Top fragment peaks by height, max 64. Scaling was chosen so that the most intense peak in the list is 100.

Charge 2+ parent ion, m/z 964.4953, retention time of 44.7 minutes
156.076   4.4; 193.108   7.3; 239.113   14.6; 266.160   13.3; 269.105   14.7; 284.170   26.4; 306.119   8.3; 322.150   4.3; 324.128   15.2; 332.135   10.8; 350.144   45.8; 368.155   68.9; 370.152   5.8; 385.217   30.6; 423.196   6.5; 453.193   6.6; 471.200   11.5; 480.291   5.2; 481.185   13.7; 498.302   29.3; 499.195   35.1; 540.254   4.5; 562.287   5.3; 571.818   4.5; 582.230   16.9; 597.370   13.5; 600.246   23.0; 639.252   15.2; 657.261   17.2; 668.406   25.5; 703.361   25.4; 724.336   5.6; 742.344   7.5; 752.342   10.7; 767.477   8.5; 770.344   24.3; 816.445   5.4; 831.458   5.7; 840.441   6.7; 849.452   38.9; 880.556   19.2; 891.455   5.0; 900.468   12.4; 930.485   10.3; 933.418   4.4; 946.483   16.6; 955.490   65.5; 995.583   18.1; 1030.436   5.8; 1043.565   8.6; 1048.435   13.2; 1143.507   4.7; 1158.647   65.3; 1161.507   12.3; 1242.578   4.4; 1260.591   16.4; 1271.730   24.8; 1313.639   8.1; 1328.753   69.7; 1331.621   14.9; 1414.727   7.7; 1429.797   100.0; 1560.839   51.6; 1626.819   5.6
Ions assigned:
m/z 284.170: y2 +HK
m/z 385.217: y3 +T
m/z 498.302: y4 +L
m/z 597.370: y5 +V
m/z 668.406: y6 +A
m/z 767.477: y7 +V
m/z 880.556: y8 +L
m/z 995.583: y9 +D
m/z 1158.647: y10 +Y
m/z 1271.730: y11 +I
m/z 1328.753: y12 +G
m/z 1429.797: y13 +T
m/z 1560.839: y14 +M
m/z 849.452: y15^2 +H
m/z 368.155: b3 +ETH
m/z 499.195: b4 +M
m/z 600.246: b5 +T
m/z 657.261: b6 +G
m/z 770.344: b7 +I
m/z 933.418: b8 +Y
m/z 1048.435: b9 +D
m/z 1260.591: b11 +LV
m/z 1331.621: b12 +A
m/z 266.160: y2-H2O
m/z 480.291: y4-H2O
m/z 840.441: y15-H2O^2
m/z 350.144: b3-H2O
m/z 481.185: b4-H2O
m/z 582.230: b5-H2O
m/z 639.252: b6-H2O
m/z 752.342: b7-H2O
m/z 1143.507: b10-H2O
m/z 1242.578: b11-H2O
m/z 1626.819: b15-H2O
m/z 471.200: a4
m/z 955.490: prec-H2O^2
m/z 239.113: internal TH
m/z 269.105: internal HM
m/z 370.152: internal THM
Best match: ETHMTGIYDLVAVLTHK
Certainty: fairly high, 90%
Elemental formula: C86H138N22O26S
Theoretical neutral mass: 1926.9873 Da
Precursor mass error: -5.9 ppm
Share of listed intensity explained: 82%
Backbone bonds with an ion: 14 of 16
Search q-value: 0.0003
Neutral mass: 1926.976 Da

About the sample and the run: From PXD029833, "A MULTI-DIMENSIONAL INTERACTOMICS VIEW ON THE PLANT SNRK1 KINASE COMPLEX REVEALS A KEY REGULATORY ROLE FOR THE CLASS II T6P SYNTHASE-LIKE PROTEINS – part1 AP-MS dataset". Sampled organism(s): Arabidopsis thaliana. Digestion of the proteins employed trypsin.